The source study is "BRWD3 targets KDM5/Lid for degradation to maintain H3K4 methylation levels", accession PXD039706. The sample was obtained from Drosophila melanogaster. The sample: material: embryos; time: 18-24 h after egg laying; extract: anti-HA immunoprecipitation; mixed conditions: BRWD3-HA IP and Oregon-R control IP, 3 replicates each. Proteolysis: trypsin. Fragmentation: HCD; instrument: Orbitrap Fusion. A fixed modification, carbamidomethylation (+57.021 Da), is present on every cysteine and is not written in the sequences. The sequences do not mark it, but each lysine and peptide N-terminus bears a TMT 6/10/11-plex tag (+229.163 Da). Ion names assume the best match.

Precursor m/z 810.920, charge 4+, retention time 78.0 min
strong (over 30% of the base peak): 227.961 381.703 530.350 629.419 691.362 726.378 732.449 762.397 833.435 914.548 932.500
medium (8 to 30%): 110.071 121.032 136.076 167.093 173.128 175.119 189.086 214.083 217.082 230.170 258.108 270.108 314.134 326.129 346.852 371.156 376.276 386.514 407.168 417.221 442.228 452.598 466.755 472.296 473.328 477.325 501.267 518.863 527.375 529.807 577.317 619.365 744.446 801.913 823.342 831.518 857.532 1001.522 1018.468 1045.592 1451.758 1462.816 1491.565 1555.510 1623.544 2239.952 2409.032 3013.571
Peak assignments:
* 376.276 = y1
* 473.328 = y2
* 530.350 = y3
* 629.419 = y4
* 744.446 = y5
* 857.532 = y6
* 914.548 = y7
* 1045.592 = y8
* 1451.758 = y12
* 726.378 = y12++
* 577.317 = b3
* 691.362 = b4
* 762.397 = b5
* 833.435 = b6
* 932.500 = b7
* 1001.522 = b8-H2O
* 189.086 = internal SE-CO
* 217.082 = internal SE
* 258.108 = internal EAG
* 270.108 = internal PDG
* 326.129 = internal GHM
* 407.168 = internal PDGH
* 110.071 = Imm-H
* 230.170 = tag ion
Candidates:
1. FAENAAVSEATVEAGIPDGHMGLDVGPK 99%
Mods: only the fixed ones
Elemental formula: C136[13C]8H228N34[15N]2O46S
Calculated monoisotopic mass: 3239.6538 Da
Explained intensity: 58%
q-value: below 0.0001
Organism: Drosophila melanogaster
Measured neutral mass: 3239.651 Da